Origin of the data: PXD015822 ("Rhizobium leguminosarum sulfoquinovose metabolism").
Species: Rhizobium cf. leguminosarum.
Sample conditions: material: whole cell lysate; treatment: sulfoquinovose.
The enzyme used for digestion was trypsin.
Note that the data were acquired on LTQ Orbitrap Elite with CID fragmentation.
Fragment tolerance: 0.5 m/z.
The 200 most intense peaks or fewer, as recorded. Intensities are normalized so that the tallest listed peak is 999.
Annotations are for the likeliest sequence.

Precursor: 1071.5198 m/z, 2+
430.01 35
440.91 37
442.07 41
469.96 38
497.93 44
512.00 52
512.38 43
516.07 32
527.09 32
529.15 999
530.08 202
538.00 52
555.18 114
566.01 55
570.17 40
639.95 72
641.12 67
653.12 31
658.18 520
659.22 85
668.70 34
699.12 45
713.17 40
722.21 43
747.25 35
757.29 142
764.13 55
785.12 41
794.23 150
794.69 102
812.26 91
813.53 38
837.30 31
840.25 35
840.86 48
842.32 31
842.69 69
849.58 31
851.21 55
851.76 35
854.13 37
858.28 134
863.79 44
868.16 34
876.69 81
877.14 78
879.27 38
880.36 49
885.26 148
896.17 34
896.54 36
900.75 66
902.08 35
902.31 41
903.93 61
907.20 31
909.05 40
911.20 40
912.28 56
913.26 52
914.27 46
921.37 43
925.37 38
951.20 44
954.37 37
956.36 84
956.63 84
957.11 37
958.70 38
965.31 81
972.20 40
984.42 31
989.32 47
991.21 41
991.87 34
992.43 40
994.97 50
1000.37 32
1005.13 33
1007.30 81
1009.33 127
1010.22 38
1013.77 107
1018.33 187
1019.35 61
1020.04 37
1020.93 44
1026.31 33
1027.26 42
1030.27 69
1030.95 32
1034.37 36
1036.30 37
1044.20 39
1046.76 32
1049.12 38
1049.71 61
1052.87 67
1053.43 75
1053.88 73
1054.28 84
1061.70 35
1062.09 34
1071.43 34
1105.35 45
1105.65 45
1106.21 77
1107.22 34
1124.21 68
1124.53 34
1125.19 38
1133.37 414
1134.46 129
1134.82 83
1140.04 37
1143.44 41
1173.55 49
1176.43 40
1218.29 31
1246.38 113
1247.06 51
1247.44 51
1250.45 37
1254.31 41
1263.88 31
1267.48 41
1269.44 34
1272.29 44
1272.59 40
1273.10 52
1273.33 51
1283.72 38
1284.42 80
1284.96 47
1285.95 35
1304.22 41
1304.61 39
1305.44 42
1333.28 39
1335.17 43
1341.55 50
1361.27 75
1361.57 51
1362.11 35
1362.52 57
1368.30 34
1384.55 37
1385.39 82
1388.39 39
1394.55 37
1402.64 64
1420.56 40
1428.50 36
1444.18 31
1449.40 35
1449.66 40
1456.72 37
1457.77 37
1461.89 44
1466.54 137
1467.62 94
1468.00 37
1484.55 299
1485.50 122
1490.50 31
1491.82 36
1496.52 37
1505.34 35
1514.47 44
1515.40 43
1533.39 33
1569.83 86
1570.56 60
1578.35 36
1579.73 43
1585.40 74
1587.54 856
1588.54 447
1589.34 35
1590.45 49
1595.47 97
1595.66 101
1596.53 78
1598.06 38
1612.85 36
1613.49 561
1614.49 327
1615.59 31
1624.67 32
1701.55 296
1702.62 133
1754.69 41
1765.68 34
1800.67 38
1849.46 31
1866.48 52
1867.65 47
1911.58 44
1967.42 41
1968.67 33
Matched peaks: 529.15 -> y5 | 658.18 -> y6 +E | 757.29 -> y7 +V | 858.28 -> y8 +T | 1018.33 -> y9 +C(+57.02) | 1133.37 -> y10 +D | 1246.38 -> y11 +L | 1361.57 -> y12 +D | 1490.50 -> y13 +E | 1587.54 -> y14 +P | 794.23 -> y14++ | 1701.55 -> y15 +N | 1800.67 -> y16 +V | 965.31 -> y17++ +E | 555.18 -> b5 | 1009.33 -> b9 | 1284.42 -> b11 +DC(+57.02) | 1385.39 -> b12 +T | 1484.55 -> b13 +V | 1613.49 -> b14 +E | 840.25 -> y8-H2O | 1000.37 -> y9-H2O | 1570.56 -> y14-NH3 | 956.36 -> y17-H2O++ | 764.13 -> b7-NH3 | 879.27 -> b8-NH3 | 1466.54 -> b13-H2O | 1595.66 -> b14-H2O | 530.08 -> y5 isotope | 659.22 -> y6 isotope | 1010.22 -> b9 isotope | 1019.35 -> y9 isotope | 1134.46 -> y10 isotope | 1467.62 -> b13-H2O isotope | 1485.50 -> b13 isotope | 1588.54 -> y14 isotope | 1614.49 -> b14 isotope | 1702.62 -> y15 isotope
First choice: VLEVNPEDLDC(+57.02)TVEPGVTR, 0.50 or VIEVNPEDLDC(+57.02)TVEPGVTR, 0.50
The I/L forms fit the peaks equally well.
Observed mass: 2141.025 Da